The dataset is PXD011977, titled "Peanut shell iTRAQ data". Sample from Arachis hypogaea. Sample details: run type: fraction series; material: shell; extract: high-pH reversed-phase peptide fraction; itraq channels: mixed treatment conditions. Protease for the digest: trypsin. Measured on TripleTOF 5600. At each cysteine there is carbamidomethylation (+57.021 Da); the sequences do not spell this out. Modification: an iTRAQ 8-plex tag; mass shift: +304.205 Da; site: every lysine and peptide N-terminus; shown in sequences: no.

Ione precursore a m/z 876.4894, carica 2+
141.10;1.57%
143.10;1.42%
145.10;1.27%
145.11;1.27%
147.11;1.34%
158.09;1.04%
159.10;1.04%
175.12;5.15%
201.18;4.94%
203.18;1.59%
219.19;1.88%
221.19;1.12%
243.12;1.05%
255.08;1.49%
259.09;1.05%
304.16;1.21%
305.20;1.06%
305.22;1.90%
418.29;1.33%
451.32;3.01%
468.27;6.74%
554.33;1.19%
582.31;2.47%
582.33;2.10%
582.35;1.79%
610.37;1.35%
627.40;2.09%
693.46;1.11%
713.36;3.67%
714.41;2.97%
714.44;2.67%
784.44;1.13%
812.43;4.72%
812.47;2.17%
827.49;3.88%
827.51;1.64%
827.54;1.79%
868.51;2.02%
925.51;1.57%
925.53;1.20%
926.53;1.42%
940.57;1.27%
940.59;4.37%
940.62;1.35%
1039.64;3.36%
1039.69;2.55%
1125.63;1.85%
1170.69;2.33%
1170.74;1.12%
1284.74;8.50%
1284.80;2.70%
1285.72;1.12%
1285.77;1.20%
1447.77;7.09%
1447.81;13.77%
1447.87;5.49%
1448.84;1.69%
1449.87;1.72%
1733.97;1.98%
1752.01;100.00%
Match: YNMVIISPILER
Confidence: almost certain
PTMs: only the fixed ones; Molecular formula: C73[13C]7H134N19[15N]O21S; Precursor mass error: -18.0 ppm; Explained intensity: 63%; Backbone bonds with an ion: 9 of 11; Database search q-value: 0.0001; Observed mass: 1750.964 Da; Order not shown by the fragments: P8-L10
Marked peaks:
141.10;1.57% = unknown
143.10;1.42% = unknown
145.10;1.27% = unknown
145.11;1.27% = unknown
147.11;1.34% = unknown
158.09;1.04% = y1-NH3
159.10;1.04% = unknown
175.12;5.15% = y1
201.18;4.94% = unknown
203.18;1.59% = unknown
219.19;1.88% = unknown
221.19;1.12% = unknown
243.12;1.05% = unknown
255.08;1.49% = unknown
259.09;1.05% = unknown
304.16;1.21% = y2
305.20;1.06% = unknown
305.22;1.90% = unknown
418.29;1.33% = unknown
451.32;3.01% = unknown
468.27;6.74% = b1
554.33;1.19% = a2
582.31;2.47% = unknown
582.33;2.10% = b2
582.35;1.79% = unknown
610.37;1.35% = unknown
627.40;2.09% = unknown
693.46;1.11% = unknown
713.36;3.67% = b3
714.41;2.97% = y6
714.44;2.67% = unknown
784.44;1.13% = unknown
812.43;4.72% = b4
812.47;2.17% = unknown
827.49;3.88% = y7
827.51;1.64% = unknown
827.54;1.79% = unknown
868.51;2.02% = unknown
925.51;1.57% = b5
925.53;1.20% = unknown
926.53;1.42% = unknown
940.57;1.27% = unknown
940.59;4.37% = y8
940.62;1.35% = unknown
1039.64;3.36% = y9
1039.69;2.55% = unknown
1125.63;1.85% = b7
1170.69;2.33% = y10
1170.74;1.12% = unknown
1284.74;8.50% = y11
1284.80;2.70% = unknown
1285.72;1.12% = unknown
1285.77;1.20% = unknown
1447.77;7.09% = unknown
1447.81;13.77% = unknown
1447.87;5.49% = unknown
1448.84;1.69% = b10
1449.87;1.72% = unknown
1733.97;1.98% = unknown
1752.01;100.00% = precursor